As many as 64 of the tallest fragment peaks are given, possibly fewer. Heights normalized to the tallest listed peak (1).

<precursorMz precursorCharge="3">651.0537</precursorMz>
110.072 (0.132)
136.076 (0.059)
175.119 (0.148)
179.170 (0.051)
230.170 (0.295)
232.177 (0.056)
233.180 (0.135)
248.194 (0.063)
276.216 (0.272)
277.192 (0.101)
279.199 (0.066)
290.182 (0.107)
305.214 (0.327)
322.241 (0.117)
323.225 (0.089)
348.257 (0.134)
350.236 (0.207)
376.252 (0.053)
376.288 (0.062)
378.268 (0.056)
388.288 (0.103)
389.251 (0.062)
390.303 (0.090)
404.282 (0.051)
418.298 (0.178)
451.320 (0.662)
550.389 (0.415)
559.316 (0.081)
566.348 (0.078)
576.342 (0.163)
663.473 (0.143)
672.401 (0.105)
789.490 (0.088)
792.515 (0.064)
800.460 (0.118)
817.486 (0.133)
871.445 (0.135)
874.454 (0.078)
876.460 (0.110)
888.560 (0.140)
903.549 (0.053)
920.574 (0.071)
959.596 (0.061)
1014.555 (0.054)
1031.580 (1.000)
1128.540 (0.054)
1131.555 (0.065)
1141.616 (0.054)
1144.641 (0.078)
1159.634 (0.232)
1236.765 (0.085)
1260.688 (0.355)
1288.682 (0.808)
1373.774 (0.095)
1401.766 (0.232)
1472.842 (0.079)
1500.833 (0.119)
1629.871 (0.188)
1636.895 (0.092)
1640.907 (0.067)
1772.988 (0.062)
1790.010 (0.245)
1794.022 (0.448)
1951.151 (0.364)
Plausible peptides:
1. [TMTpro]-RDLQVDQEIVK[TMTpro] [0.99]
Modified residues: a TMTpro tag on the N-terminus and a TMTpro tag on K11 | Elemental formula: C73[13C]14H149N19[15N]4O26 | Calculated mass: 1950.1395 Da | Explained intensity: 55% | Backbone bonds with an ion: 7 of 10 | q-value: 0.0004 | Source protein: NADH dehydrogenase [ubiquinone] 1 beta subcomplex subunit 10 (NDUFB10, A0A9F2WFX8) | Neutral mass: 1950.139 Da
Fragment matches: {"1031.580": "b6", "1288.682": "b8", "451.320": "y1", "550.389": "y2", "1951.151": "parent", "1260.688": "a8", "305.214": "tag ion", "1401.766": "b9", "1159.634": "b7", "576.342": "b2", "663.473": "y3", "817.486": "b4", "1500.833": "b10", "800.460": "b4-NH3", "672.401": "b3-NH3", "1373.774": "a9", "789.490": "a4", "559.316": "b2-NH3", "1472.842": "a10", "920.574": "y5", "792.515": "y4", "1014.555": "b6-NH3", "903.549": "y5-NH3"}

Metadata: In terms of species, the sample is from Python bivittatus. The digesting enzyme was trypsin. Measured on Q Exactive HF-X. Multiply charged fragments may be listed at their singly charged m/z, since the data were charge-deconvoluted.